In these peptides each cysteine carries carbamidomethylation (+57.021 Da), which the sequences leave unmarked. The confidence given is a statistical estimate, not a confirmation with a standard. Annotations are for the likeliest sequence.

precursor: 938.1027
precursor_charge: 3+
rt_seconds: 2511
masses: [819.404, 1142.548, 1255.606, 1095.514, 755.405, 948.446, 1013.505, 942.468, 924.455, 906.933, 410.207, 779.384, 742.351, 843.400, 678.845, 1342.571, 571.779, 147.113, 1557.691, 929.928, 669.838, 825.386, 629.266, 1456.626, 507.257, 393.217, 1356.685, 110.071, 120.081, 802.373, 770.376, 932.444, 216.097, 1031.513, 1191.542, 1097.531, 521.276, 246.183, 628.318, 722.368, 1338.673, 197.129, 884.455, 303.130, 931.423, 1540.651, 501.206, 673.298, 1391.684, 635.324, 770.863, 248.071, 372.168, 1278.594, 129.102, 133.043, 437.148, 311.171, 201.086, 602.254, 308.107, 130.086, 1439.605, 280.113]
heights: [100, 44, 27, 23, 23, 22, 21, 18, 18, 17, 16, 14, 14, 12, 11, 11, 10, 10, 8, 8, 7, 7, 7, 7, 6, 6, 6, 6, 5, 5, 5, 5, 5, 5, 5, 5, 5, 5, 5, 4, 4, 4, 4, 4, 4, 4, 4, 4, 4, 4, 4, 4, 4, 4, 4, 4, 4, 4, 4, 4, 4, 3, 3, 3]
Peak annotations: y1 +K = 147.113, y2 +V = 246.183, y3 +M[Oxidation] = 393.217, y4 +Q = 521.276, y5 +N = 635.324, y7 +PS = 819.404, y7^2 = 410.207, y8 +E = 948.446, y9 +F = 1095.514, y11 +SC = 1342.571, y12 +N = 1456.626, b3 +AYH = 372.168, b4 +E = 501.206, b5 +Q = 629.266, b6 +L = 742.351, b7 +T = 843.400, b8 +V = 942.468, b9 +A = 1013.505, b9^2 = 507.257, b10 +E = 1142.548, b10^2 = 571.779, b11^2 +I = 628.318, b12 +T = 1356.685, b12^2 = 678.845, b14^2 +NS = 779.384, y1-H2O = 129.102, y1-NH3 = 130.086, y7-CH4SO = 755.405, y7-NH3 = 802.373, y8-NH3 = 931.423, y9-CH4SO = 1031.513, y10-CH4SO = 1191.542, y12-NH3 = 1439.605, y13-NH3 = 1540.651, b7-H2O = 825.386, b8-H2O = 924.455, b12-H2O = 1338.673, b12-H2O^2 = 669.838, b14-H2O^2 = 770.376, b14-NH3^2 = 770.863, int(AE) = 201.086, int(TN) = 216.097, int(SC) = 248.071, int(CF-CO) = 280.113, int(TNS) = 303.130, int(CF) = 308.107, int(CFE) = 437.148, int(PSNQM[Oxidation]V) = 673.298, imm H = 110.071, imm F = 120.081, imm C(cam) = 133.043
Peptide: AYHEQLTVAEITNSCFEPSNQM[Oxidation]VK [firm, 99%]
PTMs: oxidation on M22
Molecular formula: C120H186N32O42S2
Monoisotopic mass: 2811.2844 Da
Precursor error: +0.7 ppm
Measured neutral mass: 2811.286 Da
Order not shown by the fragments: A1-H3, P18-S19

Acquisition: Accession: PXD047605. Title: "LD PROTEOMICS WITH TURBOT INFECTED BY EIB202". organism=Scophthalmus maximus. Experimental condition: material: liver lipid droplets; time: 48 hours post-injection; treatment: PBS injection (control). The digest was prepared with trypsin. The spectra come from Q Exactive HF, and fragmentation was by HCD.